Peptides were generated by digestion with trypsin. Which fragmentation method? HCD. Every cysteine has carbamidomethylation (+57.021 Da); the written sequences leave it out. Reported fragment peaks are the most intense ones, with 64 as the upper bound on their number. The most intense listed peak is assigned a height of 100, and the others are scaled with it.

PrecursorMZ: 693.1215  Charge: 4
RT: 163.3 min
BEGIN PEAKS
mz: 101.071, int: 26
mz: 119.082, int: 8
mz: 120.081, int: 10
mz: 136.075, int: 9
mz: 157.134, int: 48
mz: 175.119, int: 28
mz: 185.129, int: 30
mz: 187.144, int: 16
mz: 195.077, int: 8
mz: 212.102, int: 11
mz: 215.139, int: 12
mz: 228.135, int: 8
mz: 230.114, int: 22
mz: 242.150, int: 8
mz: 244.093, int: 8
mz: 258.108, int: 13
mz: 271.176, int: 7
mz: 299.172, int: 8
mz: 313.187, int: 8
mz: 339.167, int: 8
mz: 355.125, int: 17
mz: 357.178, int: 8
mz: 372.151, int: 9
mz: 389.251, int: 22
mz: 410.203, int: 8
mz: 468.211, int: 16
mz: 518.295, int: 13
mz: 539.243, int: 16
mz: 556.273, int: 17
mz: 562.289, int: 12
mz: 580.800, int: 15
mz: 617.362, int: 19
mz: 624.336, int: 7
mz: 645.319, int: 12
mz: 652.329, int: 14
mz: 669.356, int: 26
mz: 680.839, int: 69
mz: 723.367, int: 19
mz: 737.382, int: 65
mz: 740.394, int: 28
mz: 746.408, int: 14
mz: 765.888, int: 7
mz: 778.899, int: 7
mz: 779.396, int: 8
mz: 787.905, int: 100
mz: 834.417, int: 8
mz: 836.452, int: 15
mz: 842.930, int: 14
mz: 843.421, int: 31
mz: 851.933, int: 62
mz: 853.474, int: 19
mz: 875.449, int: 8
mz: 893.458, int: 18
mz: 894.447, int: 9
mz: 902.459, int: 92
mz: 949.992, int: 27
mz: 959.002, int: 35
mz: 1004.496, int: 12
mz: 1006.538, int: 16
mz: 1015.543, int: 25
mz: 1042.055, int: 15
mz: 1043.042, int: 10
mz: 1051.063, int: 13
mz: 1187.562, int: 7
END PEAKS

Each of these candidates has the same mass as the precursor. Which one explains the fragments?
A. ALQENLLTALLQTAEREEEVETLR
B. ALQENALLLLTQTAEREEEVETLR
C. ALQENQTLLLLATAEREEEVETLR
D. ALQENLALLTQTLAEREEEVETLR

D = ALQENLALLTQTLAEREEEVETLR.

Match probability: 0.99
Peaks accounted for: {"imm. Q": 101.07, "a2": 157.13, "y1": 175.12, "b2": 185.13, "int(LT-28)": 187.14, "int(TQ-18)": 212.10, "int(LT)": 215.14, "int(NL)": 228.14, "int(TQ)": 230.11, "int(LQ)": 242.15, "int(EN)": 244.09, "int(QE)": 258.11, "y2-17": 271.18, "int(NLA)": 299.17, "b3": 313.19, "int(ENL-18)": 339.17, "int(ENL)": 357.18, "int(QEN)": 372.15, "y3": 389.25, "y4": 518.30, "b5-17": 539.24, "b5": 556.27, "y9^2": 580.80, "y5": 617.36, "y10^2": 645.32, "b6-17": 652.33, "b6": 669.36, "y11^2": 680.84, "b7-17": 723.37, "y12^2": 737.38, "b7": 740.39, "y6": 746.41, "y13-18^2": 778.90, "y13-17^2": 779.40, "y13^2": 787.91, "b8-17": 836.45, "y14-18^2": 842.93, "y14-17^2": 843.42, "y14^2": 851.93, "b8": 853.47, "y7": 875.45, "y15-18^2": 893.46, "y15^2": 902.46, "y16-18^2": 949.99, "y16^2": 959.00, "y8": 1004.50, "y17-18^2": 1006.54, "y17^2": 1015.54, "y18-18^2": 1042.06, "y18^2": 1051.06}